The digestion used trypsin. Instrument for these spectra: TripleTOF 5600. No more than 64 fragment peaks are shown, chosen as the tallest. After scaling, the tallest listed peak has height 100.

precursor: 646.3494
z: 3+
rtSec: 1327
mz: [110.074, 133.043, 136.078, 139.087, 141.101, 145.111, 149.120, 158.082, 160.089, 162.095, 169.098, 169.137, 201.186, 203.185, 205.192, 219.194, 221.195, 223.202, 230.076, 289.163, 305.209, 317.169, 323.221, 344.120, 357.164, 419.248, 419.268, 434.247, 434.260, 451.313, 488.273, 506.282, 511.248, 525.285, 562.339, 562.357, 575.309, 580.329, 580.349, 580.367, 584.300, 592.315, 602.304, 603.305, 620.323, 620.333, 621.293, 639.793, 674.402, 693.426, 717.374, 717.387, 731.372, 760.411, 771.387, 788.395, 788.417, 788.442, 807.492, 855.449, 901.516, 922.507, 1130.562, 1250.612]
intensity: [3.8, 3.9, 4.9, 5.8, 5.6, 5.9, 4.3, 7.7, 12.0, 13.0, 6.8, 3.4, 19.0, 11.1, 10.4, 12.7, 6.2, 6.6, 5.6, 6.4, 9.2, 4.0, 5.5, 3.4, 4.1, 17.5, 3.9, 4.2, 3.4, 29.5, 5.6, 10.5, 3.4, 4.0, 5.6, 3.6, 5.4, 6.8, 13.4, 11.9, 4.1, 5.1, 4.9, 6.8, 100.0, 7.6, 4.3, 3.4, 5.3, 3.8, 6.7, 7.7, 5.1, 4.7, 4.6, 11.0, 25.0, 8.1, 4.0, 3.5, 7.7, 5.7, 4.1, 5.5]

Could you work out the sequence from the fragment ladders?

Precursor m/z 646.3494, charge 3+, neutral mass 1936.026 Da.

Start at 19.018 (water plus a proton) and follow the y series from the C-terminus:
y1 451.313: +432.295 = K(+304.21)
y2 580.367: +129.054 = E
y4 807.492: +227.125 = a gap (could be A + R, or L/I + N, or Q + V, in either order)
y5 922.507: +115.015 = D
Last y -> MH+ (whole peptide): 1014.53 = a gap, left open

b series | from N-terminus | start H+ (1.007):
b1 419.248: +418.241 = N with the terminal +304.21
b2 506.282: +87.034 = S
b3 620.333: +114.051 = N
b4 717.387: +97.054 = P
b5 788.417: +71.030 = A
b6 901.516: +113.099 = L/I

From b 901.516, y 922.507 and the neutral mass: 114.02 = N

The steps fix [iTRAQ8plex]-NSNPALND[227.125 Da]EK[iTRAQ8plex], where a mass stands for residues that they leave open. Each L may be isoleucine.

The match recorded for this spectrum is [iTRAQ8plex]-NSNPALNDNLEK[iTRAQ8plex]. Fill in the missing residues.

NL weighs 227.127, for the gap of 227.125.
The peptide's calculated mass is 1936.048 Da.

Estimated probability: 0.99
Assigned peaks: 305.21 -> cleaved tag, 344.12 -> int NDN, 419.25 -> b1, 451.31 -> y1, 488.27 -> b2-H2O, 506.28 -> b2, 511.25 -> int PALND, 562.36 -> y2-H2O, 580.37 -> y2, 603.31 -> b3-NH3, 620.33 -> b3, 717.39 -> b4, 771.39 -> b5-NH3, 788.42 -> b5, 807.49 -> y4, 901.52 -> b6, 922.51 -> y5, 1130.56 -> b8